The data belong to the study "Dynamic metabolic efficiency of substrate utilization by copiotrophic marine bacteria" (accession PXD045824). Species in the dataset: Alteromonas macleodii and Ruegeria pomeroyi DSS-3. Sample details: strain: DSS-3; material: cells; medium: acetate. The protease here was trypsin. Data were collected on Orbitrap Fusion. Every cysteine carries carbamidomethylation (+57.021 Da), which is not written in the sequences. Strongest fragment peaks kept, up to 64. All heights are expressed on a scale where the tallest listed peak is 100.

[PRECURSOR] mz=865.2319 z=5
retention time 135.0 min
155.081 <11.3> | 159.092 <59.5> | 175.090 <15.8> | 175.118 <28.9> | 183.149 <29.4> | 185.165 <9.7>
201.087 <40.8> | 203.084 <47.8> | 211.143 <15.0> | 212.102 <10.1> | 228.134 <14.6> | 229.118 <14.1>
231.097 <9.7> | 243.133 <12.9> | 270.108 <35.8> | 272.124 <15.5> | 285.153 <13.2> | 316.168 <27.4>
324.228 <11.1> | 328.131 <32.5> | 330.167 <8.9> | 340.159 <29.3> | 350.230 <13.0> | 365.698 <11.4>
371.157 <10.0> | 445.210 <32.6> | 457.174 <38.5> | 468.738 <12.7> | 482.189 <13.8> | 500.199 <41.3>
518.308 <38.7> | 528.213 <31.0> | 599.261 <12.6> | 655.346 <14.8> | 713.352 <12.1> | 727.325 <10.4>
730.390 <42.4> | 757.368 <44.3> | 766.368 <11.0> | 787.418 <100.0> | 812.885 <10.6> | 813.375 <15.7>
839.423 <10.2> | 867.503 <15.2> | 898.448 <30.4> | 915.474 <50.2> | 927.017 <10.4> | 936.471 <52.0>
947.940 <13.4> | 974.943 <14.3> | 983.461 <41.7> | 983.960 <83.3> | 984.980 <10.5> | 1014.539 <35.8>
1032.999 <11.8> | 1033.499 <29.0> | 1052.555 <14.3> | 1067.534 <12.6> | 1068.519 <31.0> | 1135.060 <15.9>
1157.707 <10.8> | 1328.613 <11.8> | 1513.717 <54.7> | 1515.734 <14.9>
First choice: AMLEPILVQGIEPGGQLTTTTEVENWPGDTEVQGPDLMVR at M+1
Probability: 70%
Close rivals: AMLEPILVQGIEPGGQLTTTTEVEN[+0.9840]WPGDTEVQGPDLMVR 10%
The 1 Da shift has two readings: isotope or deamidation.
Precursor neutral mass: 4321.123 Da (M+1 peak)
Ions assigned, assuming the first: {"175.118": "y1", "518.308": "y4", "730.390": "y6", "365.698": "y6++", "787.418": "y7", "915.474": "y8", "1014.539": "y9", "1513.717": "y14", "757.368": "y14++", "203.084": "b2", "316.168": "b3", "445.210": "b4", "655.346": "b6", "867.503": "b8", "898.448": "y8-NH3", "175.090": "a2", "155.081": "internal PG", "183.149": "internal PI-CO", "211.143": "internal PI", "212.102": "internal PGG", "228.134": "internal VQ", "229.118": "internal EV", "231.097": "internal TE", "243.133": "internal LE", "270.108": "internal PGD", "285.153": "internal VQG", "324.228": "internal PIL", "330.167": "internal TEV", "340.159": "internal PGGQ", "371.157": "internal PGDT", "500.199": "internal PGDTE", "159.092": "imm W"}